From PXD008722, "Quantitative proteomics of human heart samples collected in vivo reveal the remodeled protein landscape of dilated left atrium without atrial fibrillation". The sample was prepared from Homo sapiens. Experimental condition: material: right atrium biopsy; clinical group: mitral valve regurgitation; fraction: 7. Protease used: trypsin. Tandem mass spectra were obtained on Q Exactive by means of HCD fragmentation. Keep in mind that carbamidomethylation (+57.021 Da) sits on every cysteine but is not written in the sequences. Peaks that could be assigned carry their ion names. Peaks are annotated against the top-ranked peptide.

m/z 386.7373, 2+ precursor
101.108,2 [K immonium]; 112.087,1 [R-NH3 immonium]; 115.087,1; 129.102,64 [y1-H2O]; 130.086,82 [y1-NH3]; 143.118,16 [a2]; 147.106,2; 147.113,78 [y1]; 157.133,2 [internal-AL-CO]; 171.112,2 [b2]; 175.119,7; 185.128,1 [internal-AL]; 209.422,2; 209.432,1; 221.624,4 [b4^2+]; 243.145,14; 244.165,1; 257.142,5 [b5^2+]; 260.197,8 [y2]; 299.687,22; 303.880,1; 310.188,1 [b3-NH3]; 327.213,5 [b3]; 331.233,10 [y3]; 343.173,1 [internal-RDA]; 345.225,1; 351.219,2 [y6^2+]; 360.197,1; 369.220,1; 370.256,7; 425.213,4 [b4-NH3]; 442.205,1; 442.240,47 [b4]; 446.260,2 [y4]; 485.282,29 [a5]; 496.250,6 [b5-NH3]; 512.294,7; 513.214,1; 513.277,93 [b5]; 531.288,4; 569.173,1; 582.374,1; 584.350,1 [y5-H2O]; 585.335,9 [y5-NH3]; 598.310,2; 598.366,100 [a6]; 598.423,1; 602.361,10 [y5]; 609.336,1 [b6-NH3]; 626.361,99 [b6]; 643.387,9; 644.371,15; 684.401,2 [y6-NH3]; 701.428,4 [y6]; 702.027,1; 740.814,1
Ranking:
1) AVRDALK 0.99
Error: -0.3 ppm; Share of listed intensity explained: 86%; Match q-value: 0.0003; From protein: ATP synthase F(1) complex subunit epsilon, mitochondrial (ATP5F1E, P56381); Order taken from the database: none